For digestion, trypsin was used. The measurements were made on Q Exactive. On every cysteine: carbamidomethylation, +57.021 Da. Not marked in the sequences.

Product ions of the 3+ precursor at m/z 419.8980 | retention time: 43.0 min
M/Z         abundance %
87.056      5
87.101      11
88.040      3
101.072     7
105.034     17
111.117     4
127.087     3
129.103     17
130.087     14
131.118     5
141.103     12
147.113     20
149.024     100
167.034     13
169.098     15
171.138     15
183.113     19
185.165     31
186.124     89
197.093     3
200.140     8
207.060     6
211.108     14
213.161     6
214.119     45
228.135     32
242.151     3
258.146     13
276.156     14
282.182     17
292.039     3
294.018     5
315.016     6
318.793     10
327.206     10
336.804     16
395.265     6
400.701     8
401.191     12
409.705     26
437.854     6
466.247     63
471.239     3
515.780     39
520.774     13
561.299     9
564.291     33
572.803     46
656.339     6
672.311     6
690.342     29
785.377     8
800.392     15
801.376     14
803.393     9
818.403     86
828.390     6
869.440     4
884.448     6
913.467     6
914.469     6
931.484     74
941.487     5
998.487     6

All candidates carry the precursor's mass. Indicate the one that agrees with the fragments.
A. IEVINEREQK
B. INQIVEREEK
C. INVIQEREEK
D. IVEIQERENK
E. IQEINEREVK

C, that is, INVIQEREEK.

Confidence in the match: 99%
Fragment matches:
Imm-N: 87.06
Imm-Q: 101.07
y1-H2O: 129.10
y1-NH3: 130.09
y1: 147.11
VI-CO internal: 185.17
NV-CO internal: 186.12
a2: 200.14
b2-NH3: 211.11
VI internal: 213.16
NV internal: 214.12
b2: 228.14
IQ internal: 242.15
y2-H2O: 258.15
y2: 276.16
b3: 327.21
y6-H2O++: 400.70
y6-NH3++: 401.19
y6++: 409.71
y7++: 466.25
y8++: 515.78
y4: 561.30
y9-NH3++: 564.29
y9++: 572.80
y5: 690.34
y6-H2O: 800.39
y6-NH3: 801.38
y6: 818.40
y7-H2O: 913.47
y7-H2O iso1: 914.47
y7: 931.48